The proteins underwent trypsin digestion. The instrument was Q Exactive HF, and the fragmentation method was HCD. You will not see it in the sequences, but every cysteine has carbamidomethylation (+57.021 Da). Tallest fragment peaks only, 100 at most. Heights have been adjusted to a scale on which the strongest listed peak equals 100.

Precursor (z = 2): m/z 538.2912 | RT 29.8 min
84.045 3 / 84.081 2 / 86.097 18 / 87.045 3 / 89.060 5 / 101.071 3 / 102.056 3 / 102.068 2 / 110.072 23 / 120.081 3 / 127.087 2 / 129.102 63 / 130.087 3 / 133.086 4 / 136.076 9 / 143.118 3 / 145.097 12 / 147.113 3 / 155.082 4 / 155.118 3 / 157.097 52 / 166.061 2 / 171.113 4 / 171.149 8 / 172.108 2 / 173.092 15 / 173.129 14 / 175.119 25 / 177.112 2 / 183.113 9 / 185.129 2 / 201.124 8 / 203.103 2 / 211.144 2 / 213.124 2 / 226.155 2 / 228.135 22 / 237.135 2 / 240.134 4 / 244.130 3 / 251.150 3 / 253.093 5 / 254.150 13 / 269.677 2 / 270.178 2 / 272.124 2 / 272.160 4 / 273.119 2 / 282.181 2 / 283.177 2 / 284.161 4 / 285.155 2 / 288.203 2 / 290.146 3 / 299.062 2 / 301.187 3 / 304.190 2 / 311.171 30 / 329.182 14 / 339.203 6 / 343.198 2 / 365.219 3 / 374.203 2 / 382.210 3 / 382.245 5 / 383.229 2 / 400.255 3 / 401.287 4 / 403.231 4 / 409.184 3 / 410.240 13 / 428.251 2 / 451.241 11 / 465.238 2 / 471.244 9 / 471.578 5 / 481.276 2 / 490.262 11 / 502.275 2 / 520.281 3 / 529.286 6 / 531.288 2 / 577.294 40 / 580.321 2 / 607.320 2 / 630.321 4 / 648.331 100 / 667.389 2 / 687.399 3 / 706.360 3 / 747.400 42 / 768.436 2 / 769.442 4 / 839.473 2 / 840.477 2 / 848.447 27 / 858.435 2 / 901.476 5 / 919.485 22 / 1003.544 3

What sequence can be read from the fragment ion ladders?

The precursor has m/z 538.2912 and charge 2+, which gives a neutral mass of 1074.568 Da.

y series, C-terminal residue first, counted from water plus a proton (19.018):
y1 175.119: +156.101 = R
y2 290.146: +115.027 = D
y3 403.231: +113.085 = L/I
y4 490.262: +87.031 = S
y5 577.294: +87.032 = S
y6 648.331: +71.037 = A
y7 747.400: +99.069 = V
y8 848.447: +101.047 = T
y9 919.485: +71.038 = A
Subtract the last y ion from the whole peptide (MH+): 156.09 = a gap that fits R, or G + V (order open)

b ladder (N-terminus first), start = proton (1.007):
b(n) 157.097: +156.090 = a gap that fits R, or G + V (order open)
b(n) 228.135: +71.038 = A
b(n) 329.182: +101.047 = T
b(n) 428.251: +99.069 = V

From these steps alone: <gap 156.090>ATVASSLDR. I and L are not distinguished.

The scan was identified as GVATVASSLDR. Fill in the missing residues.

156.090: GV, 156.090 by calculation
Peptide mass: 1074.567 Da (calculated).

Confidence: very high
Assignments:
* 175.119 = y1
* 290.146 = y2
* 403.231 = y3
* 490.262 = y4
* 577.294 = y5
* 648.331 = y6
* 747.400 = y7
* 374.203 = y7^2+
* 848.447 = y8
* 919.485 = y9
* 157.097 = b2
* 228.135 = b3
* 329.182 = b4
* 428.251 = b5
* 273.119 = y2-NH3
* 630.321 = y6-H2O
* 451.241 = y9-H2O^2+
* 311.171 = b4-H2O
* 410.240 = b5-H2O
* 481.276 = b6-H2O
* 129.102 = a2
* 301.187 = a4
* 400.255 = a5
* 529.286 = prec-H2O^2+
* 143.118 = internal-VA-CO
* 145.097 = internal-AT-CO
* 155.082 = internal-AT-H2O
* 171.113 = internal-VA
* 173.092 = internal-AT
* 173.129 = internal-TV-CO
* 183.113 = internal-TV-H2O
* 201.124 = internal-TV
* 254.150 = internal-VAT-H2O
* 272.160 = internal-VAT
* 343.198 = internal-ATVA
* 86.097 = imm(L/I)
Probably mixed in: VVHDGVYATEHLLR (3+), giving y2 288.203, y3 401.287, b6 607.320, y5 667.389, y6 768.436, y7 839.473